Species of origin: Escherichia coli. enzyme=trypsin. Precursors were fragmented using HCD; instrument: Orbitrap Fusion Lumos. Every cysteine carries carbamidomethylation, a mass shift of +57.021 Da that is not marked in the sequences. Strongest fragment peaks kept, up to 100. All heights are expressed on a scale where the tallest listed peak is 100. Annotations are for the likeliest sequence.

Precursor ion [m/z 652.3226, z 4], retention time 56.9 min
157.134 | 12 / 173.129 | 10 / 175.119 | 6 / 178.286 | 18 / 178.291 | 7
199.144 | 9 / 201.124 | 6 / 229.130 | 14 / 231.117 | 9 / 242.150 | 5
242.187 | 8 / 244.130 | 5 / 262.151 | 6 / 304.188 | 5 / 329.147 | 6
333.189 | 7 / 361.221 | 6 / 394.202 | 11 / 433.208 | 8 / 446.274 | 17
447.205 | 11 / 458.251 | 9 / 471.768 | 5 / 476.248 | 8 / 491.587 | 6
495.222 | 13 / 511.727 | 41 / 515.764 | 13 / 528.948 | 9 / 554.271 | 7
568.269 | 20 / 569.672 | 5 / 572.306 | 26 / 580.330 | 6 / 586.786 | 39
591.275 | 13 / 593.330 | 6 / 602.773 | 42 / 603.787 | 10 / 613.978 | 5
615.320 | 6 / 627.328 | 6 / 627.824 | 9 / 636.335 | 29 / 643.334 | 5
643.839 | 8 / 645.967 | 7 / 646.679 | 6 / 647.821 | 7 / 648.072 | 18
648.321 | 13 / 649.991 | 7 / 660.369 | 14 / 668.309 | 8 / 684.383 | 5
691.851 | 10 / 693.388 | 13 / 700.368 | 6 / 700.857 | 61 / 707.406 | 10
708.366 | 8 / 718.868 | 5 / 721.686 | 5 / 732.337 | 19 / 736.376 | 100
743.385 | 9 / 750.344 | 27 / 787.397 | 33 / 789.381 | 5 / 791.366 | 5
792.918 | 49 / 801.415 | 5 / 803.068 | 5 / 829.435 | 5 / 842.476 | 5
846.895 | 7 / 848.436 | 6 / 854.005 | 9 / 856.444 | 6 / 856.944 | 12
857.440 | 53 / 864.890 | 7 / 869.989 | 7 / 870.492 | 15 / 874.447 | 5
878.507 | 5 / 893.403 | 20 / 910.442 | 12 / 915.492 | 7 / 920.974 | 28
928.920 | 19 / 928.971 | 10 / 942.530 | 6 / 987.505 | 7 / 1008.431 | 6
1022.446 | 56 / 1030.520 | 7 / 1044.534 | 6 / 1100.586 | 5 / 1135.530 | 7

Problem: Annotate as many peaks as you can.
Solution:
175.119 y1
262.151 y2
361.221 y3
476.248 y4
591.275 y5
787.397 y7
394.202 y7++
915.492 y8
458.251 y8++
1030.520 y9
515.764 y9++
572.306 y10++
636.335 y11++
700.857 y12++
736.376 y13++
792.918 y14++
528.948 y14+++
857.440 y15++
928.971 y16++
643.334 y17+++
495.222 b4
750.344 b7
893.403 b8
447.205 b8++
1022.446 b9
511.727 b9++
1135.530 b10
568.269 b10++
603.787 b11++
668.309 b12++
732.337 b13++
910.442 b16++
627.328 y11-H2O++
627.824 y11-NH3++
691.851 y12-H2O++
848.436 y15-H2O++
201.124 a2
647.821 precursor-H2O++++
648.072 precursor-NH3++++
242.150 internal-QL
244.130 internal-DK
329.147 internal-AEQ
648.321 precursor-NH3++++ M+1

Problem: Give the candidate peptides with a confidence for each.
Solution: LDHEPSAE[+14.0157]EIAEQLDKPVDDVSR
P(correct): 90%

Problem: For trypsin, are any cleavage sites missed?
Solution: The peptide contains none.

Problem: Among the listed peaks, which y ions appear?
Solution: y1, y2, y3, y4, y5, y7, y8, y9, y10, y11, y12, y13, y14, y15, y16 and y17.

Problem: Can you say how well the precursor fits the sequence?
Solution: Computed m/z 652.3200, giving +4.0 ppm error.

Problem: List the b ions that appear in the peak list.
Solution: b4, b7, b8, b9, b10, b11, b12, b13 and b16.